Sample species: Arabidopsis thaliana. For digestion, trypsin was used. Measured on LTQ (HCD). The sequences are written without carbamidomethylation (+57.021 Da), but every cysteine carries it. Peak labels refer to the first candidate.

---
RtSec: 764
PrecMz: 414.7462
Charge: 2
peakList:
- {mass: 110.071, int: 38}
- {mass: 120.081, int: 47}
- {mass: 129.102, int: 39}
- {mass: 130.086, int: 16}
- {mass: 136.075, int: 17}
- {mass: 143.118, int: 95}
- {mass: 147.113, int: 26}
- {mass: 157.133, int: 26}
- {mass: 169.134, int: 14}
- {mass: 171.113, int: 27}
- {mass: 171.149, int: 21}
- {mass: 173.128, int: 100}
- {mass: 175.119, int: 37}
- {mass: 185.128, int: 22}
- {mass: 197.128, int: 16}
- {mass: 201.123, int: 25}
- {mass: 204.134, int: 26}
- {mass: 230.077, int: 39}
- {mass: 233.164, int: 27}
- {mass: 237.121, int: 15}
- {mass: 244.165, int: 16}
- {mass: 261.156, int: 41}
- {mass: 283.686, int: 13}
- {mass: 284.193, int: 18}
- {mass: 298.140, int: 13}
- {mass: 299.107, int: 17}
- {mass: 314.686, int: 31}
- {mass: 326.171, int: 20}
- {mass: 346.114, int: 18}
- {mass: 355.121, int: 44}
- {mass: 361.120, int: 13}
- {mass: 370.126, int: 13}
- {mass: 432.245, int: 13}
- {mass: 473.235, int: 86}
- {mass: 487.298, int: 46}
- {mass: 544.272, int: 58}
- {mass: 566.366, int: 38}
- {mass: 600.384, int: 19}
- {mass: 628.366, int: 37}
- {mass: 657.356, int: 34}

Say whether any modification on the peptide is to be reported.
No, none.

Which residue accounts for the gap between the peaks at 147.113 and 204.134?
The residue matching the gap of 57.021 is glycine (G), residue mass 57.021.

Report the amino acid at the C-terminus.
K (lysine).

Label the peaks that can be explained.
m/z 147.113: y1 +K
m/z 204.134: y2 +G
m/z 432.245: y4 +EV
m/z 628.366: y6 +PV
m/z 314.686: y6 2+
m/z 201.123: b2 +TV
m/z 129.102: y1-H2O
m/z 130.086: y1-NH3
m/z 173.128: a2
m/z 326.171: int. PVE

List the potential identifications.
TVPVEVGK [0.99]

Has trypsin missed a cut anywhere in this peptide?
None present.

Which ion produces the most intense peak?
m/z: 173.128 | Ion: a2 | Description: the first 2 residues (TV), charge 1+, minus CO

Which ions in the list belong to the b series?
b2.